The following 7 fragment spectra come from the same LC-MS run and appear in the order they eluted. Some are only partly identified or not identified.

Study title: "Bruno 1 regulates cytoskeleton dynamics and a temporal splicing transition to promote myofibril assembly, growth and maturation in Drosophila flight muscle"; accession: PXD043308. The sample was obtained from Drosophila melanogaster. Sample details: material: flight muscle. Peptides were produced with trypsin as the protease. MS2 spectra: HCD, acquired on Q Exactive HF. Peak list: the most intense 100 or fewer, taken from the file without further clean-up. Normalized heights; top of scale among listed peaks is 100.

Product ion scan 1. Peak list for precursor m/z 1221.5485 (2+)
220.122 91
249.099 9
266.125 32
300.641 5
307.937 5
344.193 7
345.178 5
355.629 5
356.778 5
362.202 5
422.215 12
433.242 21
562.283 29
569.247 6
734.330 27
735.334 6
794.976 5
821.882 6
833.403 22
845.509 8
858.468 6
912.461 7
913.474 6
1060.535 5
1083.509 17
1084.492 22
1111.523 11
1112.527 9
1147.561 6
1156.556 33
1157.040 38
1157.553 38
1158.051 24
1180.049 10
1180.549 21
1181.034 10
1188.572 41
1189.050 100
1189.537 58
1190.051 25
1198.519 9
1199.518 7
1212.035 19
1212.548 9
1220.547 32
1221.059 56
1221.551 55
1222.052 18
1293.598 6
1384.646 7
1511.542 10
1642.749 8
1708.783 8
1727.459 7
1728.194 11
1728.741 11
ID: HQGVM(ox)VGMGQKDC(cam)YVGDEAQSK as its M+2 isotope
ID confidence: leaning, 80%
Competing matches: HQGVMVGM(ox)GQKDC(cam)YVGDEAQSK as its M+2 isotope, doubtful, 5%
The peaks do not settle the modification site.
Assigned peaks for the first candidate:
ion	m/z
b2-17	249.10
b2	266.13
y3-18	344.19
y3-17	345.18
y3	362.20
b4	422.22
y4	433.24
y5	562.28
b5	569.25
y7	734.33
y7 M+1	735.33
y8	833.40
precursor-17^2	1212.04
b15-64	1642.75

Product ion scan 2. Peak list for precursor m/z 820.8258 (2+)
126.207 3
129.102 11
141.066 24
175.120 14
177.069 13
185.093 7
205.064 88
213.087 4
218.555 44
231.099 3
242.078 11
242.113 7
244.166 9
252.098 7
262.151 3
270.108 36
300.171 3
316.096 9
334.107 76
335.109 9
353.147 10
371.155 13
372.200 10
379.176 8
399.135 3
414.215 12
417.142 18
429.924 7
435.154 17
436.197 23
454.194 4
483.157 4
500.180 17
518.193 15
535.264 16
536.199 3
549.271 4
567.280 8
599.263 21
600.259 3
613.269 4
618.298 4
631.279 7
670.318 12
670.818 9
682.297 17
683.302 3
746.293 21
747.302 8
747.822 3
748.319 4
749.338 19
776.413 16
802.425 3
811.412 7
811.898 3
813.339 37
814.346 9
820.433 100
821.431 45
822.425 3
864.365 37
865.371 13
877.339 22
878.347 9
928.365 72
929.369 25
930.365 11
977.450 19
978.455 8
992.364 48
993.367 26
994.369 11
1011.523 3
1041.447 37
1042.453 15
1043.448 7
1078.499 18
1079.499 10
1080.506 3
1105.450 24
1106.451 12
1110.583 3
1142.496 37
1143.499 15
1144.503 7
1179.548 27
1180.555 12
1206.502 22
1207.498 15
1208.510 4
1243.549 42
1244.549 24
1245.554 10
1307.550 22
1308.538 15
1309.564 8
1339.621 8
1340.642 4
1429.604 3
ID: M(ox)GETTIDMM(diox)YGGMR
ID confidence: tentative, 60%
Competing matches: M(ox)GETTIDMMYGGM(diox)R, doubtful, 25%
The peaks do not settle the modification site.
Assigned peaks for the first candidate:
ion	m/z
b2-64	141.07
y1	175.12
a2	177.07
b2	205.06
b3-64	270.11
b3-18	316.10
b3	334.11
b3 M+1	335.11
b4-64	371.16
b4-18	417.14
b4	435.15
b5-18	518.19
b5	536.20
b6-18	631.28
y6	746.29
y6 M+1	747.30
y7	877.34
y7 M+1	878.35
y8	992.36
y8 M+1	993.37
y8 M+2	994.37
y9	1105.45
y9 M+1	1106.45
y10	1206.50
y10 M+1	1207.50
y10 M+2	1208.51
y11	1307.55

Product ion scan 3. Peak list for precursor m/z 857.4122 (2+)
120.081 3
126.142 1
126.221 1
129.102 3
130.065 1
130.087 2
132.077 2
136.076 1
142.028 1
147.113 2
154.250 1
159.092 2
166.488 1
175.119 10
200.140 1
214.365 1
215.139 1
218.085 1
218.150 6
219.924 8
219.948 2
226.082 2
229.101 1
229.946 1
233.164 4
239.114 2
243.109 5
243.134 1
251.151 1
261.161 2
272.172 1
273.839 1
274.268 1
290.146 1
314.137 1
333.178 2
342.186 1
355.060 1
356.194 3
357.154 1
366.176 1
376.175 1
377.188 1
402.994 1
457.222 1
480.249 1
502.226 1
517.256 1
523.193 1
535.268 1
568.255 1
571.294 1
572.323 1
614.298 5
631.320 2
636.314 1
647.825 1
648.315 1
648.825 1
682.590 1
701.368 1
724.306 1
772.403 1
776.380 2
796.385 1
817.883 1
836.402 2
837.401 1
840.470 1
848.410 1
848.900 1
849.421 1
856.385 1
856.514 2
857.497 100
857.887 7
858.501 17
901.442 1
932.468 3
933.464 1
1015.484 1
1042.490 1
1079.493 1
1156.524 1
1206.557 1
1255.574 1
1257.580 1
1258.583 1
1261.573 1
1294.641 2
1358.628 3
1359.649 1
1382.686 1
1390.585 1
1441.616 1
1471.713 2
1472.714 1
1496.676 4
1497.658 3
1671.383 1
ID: NQLTTNPENTVFDAK + a sodium ion in place of a proton (+21.982 Da) (site open)
ID confidence: fairly confident, 90%
Competing matches: none
Assigned peaks:
ion	m/z
Imm-F	120.08
y1-18	129.10
y1-17	130.09
y1	147.11
y2-18	200.14
y2	218.15
b2-17	226.08
b2	243.11
y3	333.18
b3	356.19
y4	480.25
precursor-18^2	848.41
precursor-17^2	848.90
y9	1042.49
y10	1156.52
y11	1257.58
y11 M+1	1258.58
y12	1358.63
y13	1471.71
y13 M+1	1472.71
b13	1496.68

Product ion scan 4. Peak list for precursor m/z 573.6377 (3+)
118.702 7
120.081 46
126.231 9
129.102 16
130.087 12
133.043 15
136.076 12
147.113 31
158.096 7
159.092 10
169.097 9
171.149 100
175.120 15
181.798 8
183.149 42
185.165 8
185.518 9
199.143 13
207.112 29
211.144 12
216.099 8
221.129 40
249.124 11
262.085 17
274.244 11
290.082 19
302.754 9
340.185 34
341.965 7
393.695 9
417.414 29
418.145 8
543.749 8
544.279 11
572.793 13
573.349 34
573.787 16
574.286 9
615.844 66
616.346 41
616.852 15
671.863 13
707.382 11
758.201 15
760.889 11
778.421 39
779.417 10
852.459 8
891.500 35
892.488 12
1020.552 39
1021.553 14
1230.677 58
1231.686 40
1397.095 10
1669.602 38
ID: VVC(cam)EPLELAQEFRK as its M+1 isotope
ID confidence: confident, 99%
Competing matches: none
Elemental formula: C76H124N20O23S | Backbone bonds with an ion: 7 of 13
Assigned peaks:
ion	m/z
Imm-F	120.08
y1-18	129.10
y1-17	130.09
Imm-C(cam)	133.04
y1	147.11
a2	171.15
internal PL-28	183.15
b2	199.14
internal PL	211.14
internal C(cam)E-28	262.09
internal C(cam)E	290.08
internal EPL	340.19
y10^2	615.84
y10^2 M+1	616.35
y10^2 M+2	616.85
y11-17^2	671.86
y5	707.38
y6	778.42
y6 M+1	779.42
y7	891.50
y8	1020.55
y8 M+1	1021.55
y10	1230.68
y10 M+1	1231.69

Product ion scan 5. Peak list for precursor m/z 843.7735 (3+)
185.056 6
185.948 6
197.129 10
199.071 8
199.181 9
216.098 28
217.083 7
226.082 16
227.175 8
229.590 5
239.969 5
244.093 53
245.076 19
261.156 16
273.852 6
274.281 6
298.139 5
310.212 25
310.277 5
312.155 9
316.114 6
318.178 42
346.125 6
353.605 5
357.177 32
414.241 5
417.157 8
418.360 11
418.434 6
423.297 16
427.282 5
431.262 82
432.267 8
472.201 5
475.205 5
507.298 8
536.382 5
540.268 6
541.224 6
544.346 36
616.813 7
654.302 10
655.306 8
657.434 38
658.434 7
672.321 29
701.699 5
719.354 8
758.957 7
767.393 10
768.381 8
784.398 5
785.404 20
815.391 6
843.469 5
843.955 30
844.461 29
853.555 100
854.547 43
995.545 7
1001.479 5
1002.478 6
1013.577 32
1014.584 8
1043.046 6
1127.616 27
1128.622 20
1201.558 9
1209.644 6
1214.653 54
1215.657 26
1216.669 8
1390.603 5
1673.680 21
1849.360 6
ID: NELDSLLTDEALSNC(cam)PVLILGNK as its M+1 isotope
ID confidence: confident, 99%
Competing matches: none
Elemental formula: C108H182N28O39S | Backbone bonds with an ion: 16 of 22
Assigned peaks:
ion	m/z
internal PV	197.13
internal TD-18	199.07
internal LL-28	199.18
a2	216.10
internal TD	217.08
b2-18	226.08
internal LL	227.18
b2	244.09
internal DE	245.08
y2	261.16
internal PVL	310.21
internal DEA	316.11
y3	318.18
internal TDE	346.13
b3	357.18
y4-17	414.24
internal PVLI	423.30
y8^2	427.28
y4	431.26
y4 M+1	432.27
b4	472.20
y9^2	507.30
internal PVLIL	536.38
b5-18	541.22
y5	544.35
b6-18	654.30
b6-18 M+1	655.31
y6	657.43
y6 M+1	658.43
b6	672.32
b7-18	767.39
b7-17	768.38
b7	785.40
y8	853.56
b9	1001.48
b9 M+1	1002.48
y9	1013.58
y9 M+1	1014.58
y10	1127.62
y10 M+1	1128.62
b11	1201.56
y11	1214.65
y11 M+1	1215.66
y11 M+2	1216.67

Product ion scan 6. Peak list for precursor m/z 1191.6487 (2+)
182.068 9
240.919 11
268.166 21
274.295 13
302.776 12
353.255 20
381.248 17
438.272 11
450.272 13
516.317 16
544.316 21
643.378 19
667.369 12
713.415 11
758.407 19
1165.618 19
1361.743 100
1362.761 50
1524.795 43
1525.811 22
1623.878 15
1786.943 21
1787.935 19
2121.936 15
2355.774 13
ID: DVPLGLYVYPVLQAADIMLYK as its M+1 isotope
ID confidence: fairly confident, 90%
Competing matches: none
Elemental formula: C114H177N23O30S | Backbone bonds with an ion: 5 of 20
Assigned peaks:
ion	m/z
internal PLG	268.17
internal PLGL	381.25
internal PVLQ	438.27
internal PLGLYV	643.38
b7	758.41
y10	1165.62
y12	1361.74
y13	1524.80
y13 M+1	1525.81
y14	1623.88
y15	1786.94
y15 M+1	1787.94

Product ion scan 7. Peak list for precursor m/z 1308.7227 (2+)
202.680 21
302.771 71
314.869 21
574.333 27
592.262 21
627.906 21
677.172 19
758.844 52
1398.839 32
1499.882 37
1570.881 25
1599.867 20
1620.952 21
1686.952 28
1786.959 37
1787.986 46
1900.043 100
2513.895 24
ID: VGFTPDVLTDATAELTLALLLATNR as its M+1 isotope
ID confidence: tentative, 60%
Competing matches: none
Assigned peaks:
ion	m/z
y5	574.33
y13	1398.84
y14	1499.88